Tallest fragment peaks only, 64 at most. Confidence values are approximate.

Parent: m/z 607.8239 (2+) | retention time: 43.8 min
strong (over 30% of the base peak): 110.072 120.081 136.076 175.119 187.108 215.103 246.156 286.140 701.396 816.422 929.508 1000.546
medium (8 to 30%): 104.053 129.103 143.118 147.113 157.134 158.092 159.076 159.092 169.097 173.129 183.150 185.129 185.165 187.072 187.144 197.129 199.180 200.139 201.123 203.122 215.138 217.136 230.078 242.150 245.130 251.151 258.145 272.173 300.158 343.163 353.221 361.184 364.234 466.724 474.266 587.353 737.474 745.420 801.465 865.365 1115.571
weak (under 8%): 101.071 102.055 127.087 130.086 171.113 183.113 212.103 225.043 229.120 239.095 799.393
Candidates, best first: {"VDALDNLLDAR": 0.99}
Mods: none | Molecular formula: C51H87N15O19 | Calculated monoisotopic mass: 1213.6303 Da | Mass error: +2.5 ppm | Precursor neutral mass: 1213.633 Da
Peaks accounted for:
  246.16 y2
  816.42 y7
  215.10 b2
  286.14 b3
  701.40 y6
  175.12 y1
  1000.55 y9
  187.11 a2
  929.51 y8
  1115.57 y10
  157.13 AL-CO internal
  474.27 y4
  361.18 y3
  587.35 y5
  201.12 LD-CO internal
  185.13 AL internal
  187.07 DA internal
  258.15 a3
  159.08 DA-CO internal
  158.09 y1-NH3
  343.16 LDN internal
  300.16 DAL internal
  230.08 DN internal
  799.39 y7-NH3
  229.12 LD internal

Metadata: The digest was prepared with trypsin. Spectrometer: Q Exactive.